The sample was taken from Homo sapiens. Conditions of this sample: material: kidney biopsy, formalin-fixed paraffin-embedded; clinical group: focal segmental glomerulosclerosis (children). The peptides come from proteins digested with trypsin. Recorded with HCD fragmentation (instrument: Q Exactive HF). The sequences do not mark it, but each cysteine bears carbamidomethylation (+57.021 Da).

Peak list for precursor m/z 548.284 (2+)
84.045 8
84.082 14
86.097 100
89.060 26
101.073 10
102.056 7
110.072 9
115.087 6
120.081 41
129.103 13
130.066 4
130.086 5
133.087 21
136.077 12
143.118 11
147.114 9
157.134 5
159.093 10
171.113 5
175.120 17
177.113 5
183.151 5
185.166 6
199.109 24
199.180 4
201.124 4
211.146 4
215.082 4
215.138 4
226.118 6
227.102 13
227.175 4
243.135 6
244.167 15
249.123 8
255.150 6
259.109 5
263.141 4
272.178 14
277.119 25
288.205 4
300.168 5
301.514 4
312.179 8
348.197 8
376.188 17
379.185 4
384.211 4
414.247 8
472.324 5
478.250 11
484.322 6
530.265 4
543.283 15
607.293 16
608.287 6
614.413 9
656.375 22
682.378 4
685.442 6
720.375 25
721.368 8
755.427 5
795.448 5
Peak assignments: 175.120 y1; 379.185 y3; 478.250 y4; 607.293 y5; 720.375 y6; 277.119 b2; 376.188 b3; 414.247 y4-CH4SO; 656.375 y6-CH4SO; 259.109 b2-H2O; 102.056 a1; 249.123 a2; 348.197 a3; 84.045 Imm-E-H2O; 86.097 Imm-L/I; 120.081 Imm-F
ID: (fo)-TFVLEVM(ox)GR
Probability correct: 85%
Mods: formylation on the N-terminus and oxidation on M7
Elemental formula: C48H78N12O15S
Share of listed intensity explained: 46%
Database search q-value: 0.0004
Measured neutral mass: 1094.553 Da
Order not shown by the fragments: T1-F2, M7-G8